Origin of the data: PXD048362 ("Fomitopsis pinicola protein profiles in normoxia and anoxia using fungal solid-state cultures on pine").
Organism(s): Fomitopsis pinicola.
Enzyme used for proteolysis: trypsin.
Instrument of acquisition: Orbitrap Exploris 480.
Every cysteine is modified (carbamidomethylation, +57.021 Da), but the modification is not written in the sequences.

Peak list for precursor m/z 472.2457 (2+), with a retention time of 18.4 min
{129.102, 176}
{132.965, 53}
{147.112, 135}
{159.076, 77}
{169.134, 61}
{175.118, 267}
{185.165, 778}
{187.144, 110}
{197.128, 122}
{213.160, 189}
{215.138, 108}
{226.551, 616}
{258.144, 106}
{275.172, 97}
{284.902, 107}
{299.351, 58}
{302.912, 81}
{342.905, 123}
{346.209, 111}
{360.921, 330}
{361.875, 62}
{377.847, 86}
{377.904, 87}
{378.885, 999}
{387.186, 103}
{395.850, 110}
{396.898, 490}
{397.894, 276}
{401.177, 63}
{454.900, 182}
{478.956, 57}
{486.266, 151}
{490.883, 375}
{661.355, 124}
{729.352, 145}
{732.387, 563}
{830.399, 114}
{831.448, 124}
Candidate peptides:
1. LTENPVDR (90%)
Modifications: none
Elemental formula: C39H66N12O15
Calculated monoisotopic mass: 942.4771 Da
Error: -0.2 ppm
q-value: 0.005
Precursor neutral mass: 942.477 Da
Residues whose order the peaks leave open: E3-N4, P5-D7
Peak labels: 175.118 (y_1); 187.144 (a_2); 197.128 (b_2-H2O); 215.138 (b_2); 486.266 (y_4); 729.352 (y_6); 830.399 (y_7)